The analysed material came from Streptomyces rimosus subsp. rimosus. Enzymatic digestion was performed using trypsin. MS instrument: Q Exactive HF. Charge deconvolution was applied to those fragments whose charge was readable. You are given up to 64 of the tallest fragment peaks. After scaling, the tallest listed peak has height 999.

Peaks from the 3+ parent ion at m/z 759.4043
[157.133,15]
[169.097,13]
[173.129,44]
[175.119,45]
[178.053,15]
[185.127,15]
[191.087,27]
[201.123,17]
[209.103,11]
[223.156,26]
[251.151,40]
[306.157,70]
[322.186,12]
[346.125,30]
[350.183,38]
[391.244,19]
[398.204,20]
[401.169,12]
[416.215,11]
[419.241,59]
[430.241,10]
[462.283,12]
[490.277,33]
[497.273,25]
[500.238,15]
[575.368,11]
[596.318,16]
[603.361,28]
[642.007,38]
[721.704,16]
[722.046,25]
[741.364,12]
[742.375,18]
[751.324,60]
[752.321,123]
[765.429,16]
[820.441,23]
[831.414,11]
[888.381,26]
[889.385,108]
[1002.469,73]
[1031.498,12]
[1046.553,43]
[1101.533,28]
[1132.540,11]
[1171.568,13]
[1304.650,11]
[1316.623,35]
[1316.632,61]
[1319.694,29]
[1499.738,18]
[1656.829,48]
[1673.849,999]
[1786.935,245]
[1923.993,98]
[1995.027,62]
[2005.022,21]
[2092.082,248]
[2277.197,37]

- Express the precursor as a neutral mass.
  2275.191 Da, the result of (m/z minus 1.00728) times 3.

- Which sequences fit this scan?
  LAPAHLPQEQSQRPGHVPSAR (99%)

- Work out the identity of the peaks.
  157.13 [a2], 169.10 [internal AP], 175.12 [y1], 185.13 [b2], 209.10 [internal AH], 223.16 [internal HL-CO], 251.15 [internal HL], 306.16 [internal PAH], 322.19 [internal AHL], 419.24 [internal PAHL], 430.24 [y4], 462.28 [a5], 490.28 [b5], 575.37 [a6], 596.32 [y11^2], 603.36 [b6], 820.44 [y8], 1046.55 [y19^2], 1319.69 [y12], 1656.83 [y15-NH3], 1673.85 [y15], 1786.94 [y16], 1923.99 [y17], 1995.03 [y18], 2092.08 [y19]